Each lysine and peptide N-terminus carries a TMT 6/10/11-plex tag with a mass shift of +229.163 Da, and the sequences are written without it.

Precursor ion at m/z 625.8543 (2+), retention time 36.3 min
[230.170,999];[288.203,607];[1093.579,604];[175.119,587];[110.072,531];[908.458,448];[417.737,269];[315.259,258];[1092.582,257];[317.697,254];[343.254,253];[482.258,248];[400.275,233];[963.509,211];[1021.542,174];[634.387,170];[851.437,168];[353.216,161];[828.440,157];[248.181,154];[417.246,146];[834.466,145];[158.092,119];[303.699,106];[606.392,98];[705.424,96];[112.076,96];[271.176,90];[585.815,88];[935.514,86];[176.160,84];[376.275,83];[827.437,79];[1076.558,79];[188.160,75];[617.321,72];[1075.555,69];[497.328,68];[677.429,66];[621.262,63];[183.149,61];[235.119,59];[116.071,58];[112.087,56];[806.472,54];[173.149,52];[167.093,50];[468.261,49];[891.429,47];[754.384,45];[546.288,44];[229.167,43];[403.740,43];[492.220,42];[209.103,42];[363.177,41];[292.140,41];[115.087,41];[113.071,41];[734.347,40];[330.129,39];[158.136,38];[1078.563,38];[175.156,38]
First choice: LGPHAEELR (0.99)
Elemental formula: C52[13C]4H92N15[15N]O16; Calculated mass: 1249.6982 Da; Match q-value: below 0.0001; Taxon: Equus caballus; Neutral mass: 1249.694 Da; Stretches of unproven order: none
Assignments:
Imm-H: 110.07
Imm-R-NH3: 112.09
y1-NH3: 158.09
y1: 175.12
internal HA: 209.10
whole tag: 230.17
internal PH: 235.12
y2-NH3: 271.18
y2: 288.20
internal GPH: 292.14
a1: 315.26
b4^2: 317.70
internal AEE: 330.13
b1: 343.25
b5^2: 353.22
internal GPHA: 363.18
b2: 400.28
y3: 417.25
b6^2: 417.74
b7^2: 482.26
b3: 497.33
y4: 546.29
a4: 606.39
y5: 617.32
b4: 634.39
a5: 677.43
b5: 705.42
y6: 754.38
a6: 806.47
b6: 834.47
y7: 851.44
y8-NH3: 891.43
y8: 908.46
a7: 935.51
b7: 963.51

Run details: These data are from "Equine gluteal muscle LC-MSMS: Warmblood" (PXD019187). The biological material was derived from Equus caballus. Sample conditions: strain: Warmblood; material: gluteus medius muscle; mixed groups: myofibrillar myopathy and control horses in one TMT10 set; extract: RIPA buffer protein extract, tryptic peptides. The proteins had been digested by trypsin. Acquisition instrument: Q Exactive HF.